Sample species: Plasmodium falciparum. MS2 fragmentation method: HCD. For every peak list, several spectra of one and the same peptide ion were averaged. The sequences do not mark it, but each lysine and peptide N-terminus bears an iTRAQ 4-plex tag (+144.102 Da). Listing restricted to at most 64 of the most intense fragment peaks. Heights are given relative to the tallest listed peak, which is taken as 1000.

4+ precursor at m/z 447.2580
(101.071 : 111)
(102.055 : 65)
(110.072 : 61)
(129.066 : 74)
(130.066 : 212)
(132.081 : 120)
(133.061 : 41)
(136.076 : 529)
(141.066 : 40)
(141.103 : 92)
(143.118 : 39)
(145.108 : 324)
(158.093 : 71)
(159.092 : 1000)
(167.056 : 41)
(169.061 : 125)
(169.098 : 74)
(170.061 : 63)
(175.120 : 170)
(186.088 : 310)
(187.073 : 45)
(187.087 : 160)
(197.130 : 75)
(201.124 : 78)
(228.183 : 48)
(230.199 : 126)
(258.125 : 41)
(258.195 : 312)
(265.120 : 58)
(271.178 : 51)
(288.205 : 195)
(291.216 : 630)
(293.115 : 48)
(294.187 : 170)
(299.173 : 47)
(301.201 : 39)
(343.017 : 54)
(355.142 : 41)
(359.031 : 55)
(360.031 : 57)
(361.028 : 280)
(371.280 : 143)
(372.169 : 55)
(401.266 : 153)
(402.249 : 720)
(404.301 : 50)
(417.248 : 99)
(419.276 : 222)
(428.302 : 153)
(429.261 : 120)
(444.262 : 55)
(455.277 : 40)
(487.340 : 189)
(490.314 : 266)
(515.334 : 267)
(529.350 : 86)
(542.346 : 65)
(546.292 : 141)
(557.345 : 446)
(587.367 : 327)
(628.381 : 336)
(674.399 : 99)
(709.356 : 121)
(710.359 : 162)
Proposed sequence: LIGEAWGQLSPAQK
Match confidence: almost certain, 99%
Alternatives: -
Molecular formula: C76[13C]6H132N20[15N]2O22; Calculated monoisotopic mass: 1785.0029 Da; Order not shown by the fragments: W6-L9
Peak assignments:
ion	m/z
imm Q	101.071
imm E	102.055
internal-PA-CO	141.103
intact tag	145.108
internal-GQ-CO	158.093
imm W	159.092
internal-GE-H2O	169.061
internal-PA	169.098
internal-GQ	186.088
internal-GE	187.073
internal-LS	201.124
a1	230.199
internal-AW	258.125
b1	258.195
y1	291.216
y4^2+	294.187
internal-GQL	299.173
b2	371.280
internal-WGQ	372.169
y2-H2O	401.266
y2-NH3	402.249
y2	419.276
b3	428.302
y3	490.314
a4	529.350
b4	557.345
y4	587.367
b5	628.381
y5	674.399